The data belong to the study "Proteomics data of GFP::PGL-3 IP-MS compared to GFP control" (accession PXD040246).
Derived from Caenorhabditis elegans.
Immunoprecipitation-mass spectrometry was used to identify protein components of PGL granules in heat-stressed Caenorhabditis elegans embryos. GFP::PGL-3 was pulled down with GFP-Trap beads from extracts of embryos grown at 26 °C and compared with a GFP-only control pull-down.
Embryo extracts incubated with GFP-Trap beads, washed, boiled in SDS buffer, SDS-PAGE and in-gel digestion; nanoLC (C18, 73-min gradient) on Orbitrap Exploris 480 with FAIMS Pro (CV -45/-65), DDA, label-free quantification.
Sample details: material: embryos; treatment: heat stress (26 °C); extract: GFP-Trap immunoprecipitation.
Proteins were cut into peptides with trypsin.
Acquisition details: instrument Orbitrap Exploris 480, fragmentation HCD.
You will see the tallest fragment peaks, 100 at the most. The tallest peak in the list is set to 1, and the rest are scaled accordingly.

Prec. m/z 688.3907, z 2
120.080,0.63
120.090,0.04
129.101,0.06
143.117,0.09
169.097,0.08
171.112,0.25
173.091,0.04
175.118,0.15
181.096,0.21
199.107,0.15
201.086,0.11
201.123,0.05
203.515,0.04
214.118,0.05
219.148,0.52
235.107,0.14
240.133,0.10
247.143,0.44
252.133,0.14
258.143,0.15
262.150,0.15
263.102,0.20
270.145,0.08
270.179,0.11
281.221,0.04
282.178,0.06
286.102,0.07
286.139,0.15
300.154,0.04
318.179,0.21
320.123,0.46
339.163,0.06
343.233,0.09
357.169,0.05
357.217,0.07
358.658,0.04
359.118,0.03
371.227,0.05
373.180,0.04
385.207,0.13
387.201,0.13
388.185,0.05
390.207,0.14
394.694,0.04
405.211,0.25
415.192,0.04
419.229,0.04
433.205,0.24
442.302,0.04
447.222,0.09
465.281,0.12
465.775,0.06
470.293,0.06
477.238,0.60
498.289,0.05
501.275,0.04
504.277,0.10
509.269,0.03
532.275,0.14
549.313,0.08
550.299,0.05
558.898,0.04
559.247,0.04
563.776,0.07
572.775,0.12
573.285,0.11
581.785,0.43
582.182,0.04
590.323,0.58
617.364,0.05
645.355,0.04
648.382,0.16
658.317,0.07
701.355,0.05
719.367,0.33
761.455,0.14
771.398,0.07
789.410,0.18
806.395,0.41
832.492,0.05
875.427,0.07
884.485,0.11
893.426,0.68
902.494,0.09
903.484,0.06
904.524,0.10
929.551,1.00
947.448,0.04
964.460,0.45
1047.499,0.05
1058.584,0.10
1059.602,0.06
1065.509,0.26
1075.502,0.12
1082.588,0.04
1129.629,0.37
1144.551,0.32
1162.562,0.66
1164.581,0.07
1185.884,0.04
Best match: FVAEPAIVINFR
Match confidence: very high, 99%
Mods: none
Chemical formula: C66H102N16O16
Theoretical neutral mass: 1374.7660 Da
Cleavages seen: 8 of 11
Source protein: Minor tail protein (rexd-1, Q9N412)
Taxon: Caenorhabditis elegans
Observed mass: 1374.767 Da
Residues the ladder does not order: F1-V2, I9-F11
Identified fragments: {"120.080": "immonium F", "175.118": "y1", "219.148": "a2", "247.143": "b2", "282.178": "int PAI", "300.154": "int VAE", "318.179": "b3", "419.229": "a4", "447.222": "b4", "465.281": "y8^2", "532.275": "y4-NH3", "549.313": "y4", "648.382": "y5", "761.455": "y6", "832.492": "y7", "929.551": "y8", "1058.584": "y9", "1129.629": "y10"}